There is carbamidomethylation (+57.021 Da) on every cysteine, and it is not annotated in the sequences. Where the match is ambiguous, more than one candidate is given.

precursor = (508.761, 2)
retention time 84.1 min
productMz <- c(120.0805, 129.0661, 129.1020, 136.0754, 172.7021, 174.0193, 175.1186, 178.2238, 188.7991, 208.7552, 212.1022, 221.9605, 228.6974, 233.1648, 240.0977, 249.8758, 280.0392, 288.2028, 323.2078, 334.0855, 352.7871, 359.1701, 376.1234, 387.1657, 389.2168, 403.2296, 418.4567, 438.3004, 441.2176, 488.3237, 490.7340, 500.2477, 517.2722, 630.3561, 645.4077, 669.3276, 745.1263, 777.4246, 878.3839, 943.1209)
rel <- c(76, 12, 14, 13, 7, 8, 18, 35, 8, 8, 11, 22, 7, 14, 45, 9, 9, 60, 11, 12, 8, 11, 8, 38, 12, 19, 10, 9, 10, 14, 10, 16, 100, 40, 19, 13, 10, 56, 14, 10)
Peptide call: (-17.03)-QQFLNDLR
How sure: 99%
Mods: cyclisation to pyroglutamate on the N-terminus | Formula: C45H69N13O14 | Monoisotopic mass: 1015.5087 Da | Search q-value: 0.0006 | Protein: Protein transport protein Sec24D (SEC24D, O94855) | Species: Homo sapiens | Measured neutral mass: 1015.507 Da | Order taken from the database: Q1-Q2
Peak labels: y1+ 175.12; y2+ 288.20; y3+ 403.23; y4+ 517.27; y5+ 630.36; y6+ 777.42; y6++ 389.22; b2+ 240.10; b3+ 387.17; b4+ 500.25; a2+ 212.10; a3+ 359.17; F immonium 120.08

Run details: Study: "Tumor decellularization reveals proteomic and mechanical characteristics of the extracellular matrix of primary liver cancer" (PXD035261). Sample origin: Homo sapiens. The study characterizes the extracellular matrix of primary liver cancers (hepatocellular carcinoma and cholangiocarcinoma) by decellularizing tumor and adjacent liver tissue and profiling the matrix proteome, alongside mechanical testing. Tumor and adjacent non-tumor matrix scaffolds from patients were analyzed by label-free proteomics, some with repeat injections. Peptides were produced with trypsin as the protease. Measured on Orbitrap Fusion Lumos (HCD).